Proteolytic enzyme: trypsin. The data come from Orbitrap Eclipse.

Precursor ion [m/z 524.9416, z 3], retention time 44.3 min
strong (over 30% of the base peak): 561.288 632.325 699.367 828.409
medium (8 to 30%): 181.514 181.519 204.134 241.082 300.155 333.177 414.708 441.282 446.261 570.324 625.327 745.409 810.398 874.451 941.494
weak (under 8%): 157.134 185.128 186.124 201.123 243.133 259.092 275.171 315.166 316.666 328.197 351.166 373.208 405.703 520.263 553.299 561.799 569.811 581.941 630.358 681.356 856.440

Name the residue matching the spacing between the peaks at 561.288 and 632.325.
The gap is 71.037, which matches alanine (A), residue mass 71.037.

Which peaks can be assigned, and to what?
internal AL-CO 157.134
internal AL 185.128
y2-H2O 186.124
y2 204.134
internal EE-H2O 241.082
internal LE 243.133
internal EE 259.092
internal LAD 300.155
y3-H2O 315.166
y6++ 316.666
b3 328.197
y3 333.177
y7++ 373.208
b7-H2O++ 405.703
b7++ 414.708
b4 441.282
y4 446.261
b5-NH3 553.299
y5 561.288
b5 570.324
y6 632.325
b6-H2O 681.356
b6 699.367
y7 745.409
b7-H2O 810.398
b7 828.409
y8-H2O 856.440
y8 874.451
b8 941.494

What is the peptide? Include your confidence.
KQALEEELADLEGK
Confidence: 99%

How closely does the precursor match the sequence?
The expected m/z is 524.9420, making the error -0.8 ppm.

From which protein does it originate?
Dynein-1-beta heavy chain, flagellar inner arm I1 complex (DHC10, Q9MBF8), residues 3347 to 3360.